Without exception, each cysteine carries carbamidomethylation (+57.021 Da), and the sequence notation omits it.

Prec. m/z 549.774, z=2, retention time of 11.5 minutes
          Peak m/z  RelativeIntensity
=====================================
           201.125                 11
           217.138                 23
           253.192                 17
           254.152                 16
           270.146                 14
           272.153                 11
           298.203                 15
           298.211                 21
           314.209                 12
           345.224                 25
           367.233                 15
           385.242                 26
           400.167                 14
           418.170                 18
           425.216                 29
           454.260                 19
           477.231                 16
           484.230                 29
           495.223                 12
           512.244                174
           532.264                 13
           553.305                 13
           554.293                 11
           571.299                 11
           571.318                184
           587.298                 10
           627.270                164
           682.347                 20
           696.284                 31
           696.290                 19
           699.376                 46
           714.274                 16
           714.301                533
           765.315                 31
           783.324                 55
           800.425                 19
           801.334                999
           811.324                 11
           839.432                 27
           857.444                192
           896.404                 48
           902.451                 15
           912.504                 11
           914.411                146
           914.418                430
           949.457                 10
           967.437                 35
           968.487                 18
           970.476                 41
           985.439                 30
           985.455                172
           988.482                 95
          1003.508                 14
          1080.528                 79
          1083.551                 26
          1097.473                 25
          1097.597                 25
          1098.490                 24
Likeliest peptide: LALSSDSSYR
Reliability: almost certain, 99%
Modifications: none
Matched intensity: 67%
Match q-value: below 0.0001
Protein's organism: Akkermansia muciniphila
Order not fixed by the main ion series: S8-R10
Marked peaks: b3+ (298.211) | b4-H2O+ (367.233) | b4+ (385.242) | y3+ (425.216) | b5-H2O+ (454.260) | y9-H2O++ (484.230) | y4-NH3+ (495.223) | y4+ (512.244) | b6+ (587.298) | y5+ (627.270) | y6-H2O+ (696.290) | y6+ (714.301) | y7-H2O+ (783.324) | y7+ (801.334) | y8-H2O+ (896.404) | y8+ (914.418) | y9-H2O+ (967.437) | y9+ (985.455)

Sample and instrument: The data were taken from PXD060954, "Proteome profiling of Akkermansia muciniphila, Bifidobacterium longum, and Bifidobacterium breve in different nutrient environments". The sample comes from Akkermansia muciniphila ATCC BAA-835. Experimental condition: strain: ATCC BAA-835; treatment: monoculture; medium: BHI base medium; material: cell pellet; time: 24 h. Protease used: trypsin. Analysis was carried out on timsTOF Pro.